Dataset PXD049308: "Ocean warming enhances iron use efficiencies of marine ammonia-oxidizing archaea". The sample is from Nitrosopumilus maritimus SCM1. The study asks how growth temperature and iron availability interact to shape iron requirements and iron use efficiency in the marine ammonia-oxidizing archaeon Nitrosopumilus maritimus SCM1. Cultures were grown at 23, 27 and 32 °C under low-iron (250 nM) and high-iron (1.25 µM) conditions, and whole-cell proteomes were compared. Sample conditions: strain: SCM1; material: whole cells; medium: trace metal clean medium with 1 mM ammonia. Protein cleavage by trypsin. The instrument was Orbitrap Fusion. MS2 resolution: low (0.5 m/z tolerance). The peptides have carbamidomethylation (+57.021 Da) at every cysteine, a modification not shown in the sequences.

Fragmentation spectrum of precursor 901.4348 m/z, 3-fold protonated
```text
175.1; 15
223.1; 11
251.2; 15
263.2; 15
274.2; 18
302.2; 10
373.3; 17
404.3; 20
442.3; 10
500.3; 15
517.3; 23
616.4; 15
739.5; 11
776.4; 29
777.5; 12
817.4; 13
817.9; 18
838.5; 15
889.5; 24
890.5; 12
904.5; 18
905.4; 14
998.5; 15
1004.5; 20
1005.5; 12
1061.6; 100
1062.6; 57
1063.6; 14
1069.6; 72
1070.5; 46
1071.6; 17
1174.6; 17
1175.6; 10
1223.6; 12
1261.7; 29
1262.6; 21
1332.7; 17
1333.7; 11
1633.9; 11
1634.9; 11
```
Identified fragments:
175.1,y1 +R
404.3,y3 +ND
517.3,y4 +L
616.4,y5 +V
776.4,y6 +C
889.5,y7 +L
1004.5,y8 +D
1061.6,y9 +G
1174.6,y10 +L
1261.7,y11 +S
1332.7,y12 +A
1633.9,y15 +PGF
817.4,y15++
251.2,b2 +HI
739.5,b6
838.5,b7 +V
998.5,b8 +C
1069.6,b9 +A
1223.6,b11 +PG
500.3,y4-NH3
223.1,a2
777.5,y6 isotope
890.5,y7 isotope
1005.5,y8 isotope
1062.6,y9 isotope
1070.5,b9 isotope
1175.6,y10 isotope
1262.6,y11 isotope
1333.7,y12 isotope
1634.9,y15 isotope
Best hit: HIPYNNVCAPGFASLGDLCVLNDR (prob. 99%)
PTMs: only the fixed ones | Calculated monoisotopic mass: 2701.2741 Da | Error: +3.1 ppm | Bonds covered: 17 of 23 | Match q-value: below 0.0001 | Species: Nitrosopumilus maritimus